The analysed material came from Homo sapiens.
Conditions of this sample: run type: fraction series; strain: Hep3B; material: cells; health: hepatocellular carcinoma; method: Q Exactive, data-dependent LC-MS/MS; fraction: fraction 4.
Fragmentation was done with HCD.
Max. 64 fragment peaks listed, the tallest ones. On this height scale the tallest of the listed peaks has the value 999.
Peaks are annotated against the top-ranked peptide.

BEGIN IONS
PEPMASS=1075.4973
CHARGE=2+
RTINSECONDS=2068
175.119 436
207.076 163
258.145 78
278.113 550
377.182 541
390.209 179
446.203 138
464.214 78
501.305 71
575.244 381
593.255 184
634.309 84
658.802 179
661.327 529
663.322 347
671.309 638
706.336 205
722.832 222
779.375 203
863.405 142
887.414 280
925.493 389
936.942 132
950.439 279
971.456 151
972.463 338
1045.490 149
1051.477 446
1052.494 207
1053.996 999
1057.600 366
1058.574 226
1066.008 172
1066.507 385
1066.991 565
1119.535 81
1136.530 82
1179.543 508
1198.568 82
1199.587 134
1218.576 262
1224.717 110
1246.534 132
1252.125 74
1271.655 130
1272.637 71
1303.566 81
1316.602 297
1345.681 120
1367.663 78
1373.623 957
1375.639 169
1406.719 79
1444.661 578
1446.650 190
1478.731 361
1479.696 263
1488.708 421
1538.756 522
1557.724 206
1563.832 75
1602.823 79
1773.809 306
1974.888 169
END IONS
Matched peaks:
| m/z | ion |
|---|---|
| 175.12 | y(1) |
| 207.08 | b(1) |
| 258.15 | internal AVS |
| 278.11 | b(2) |
| 377.18 | b(3) |
| 390.21 | y(4) |
| 446.20 | b(4)-H2O |
| 464.21 | b(4) |
| 575.24 | b(5)-H2O |
| 593.26 | b(5) |
| 658.80 | y(12)^2 |
| 663.32 | y(6) |
| 671.31 | b(13)-NH3^2 |
| 706.34 | b(6) |
| 722.83 | y(14)^2 |
| 779.38 | y(15)^2 |
| 863.41 | y(8) |
| 887.41 | y(17)^2 |
| 936.94 | y(18)^2 |
| 950.44 | y(9) |
| 971.46 | b(9) |
| 972.46 | y(19)^2 |
| 1051.48 | y(10) |
| 1066.51 | precursor-H2O^2 |
| 1066.99 | precursor-NH3^2 |
| 1179.54 | y(11) |
| 1316.60 | y(12) |
| 1373.62 | y(13) |
| 1444.66 | y(14) |
| 1557.72 | y(15) |
| 1773.81 | y(17) |
Plausible peptides:
* [Carbamyl]-YAVSELAGHQTSAESWGTGR	99%
Mods: carbamylation on the N-terminus
Calculated mass: 2148.9825 Da
Explained intensity: 59%
Backbone bonds with an ion: 15 of 19
Source protein: Large ribosomal subunit protein uL4 (RPL4, P36578)
Species: Homo sapiens
Residues whose order the peaks leave open: A13-E14, S15-W16, G17-G19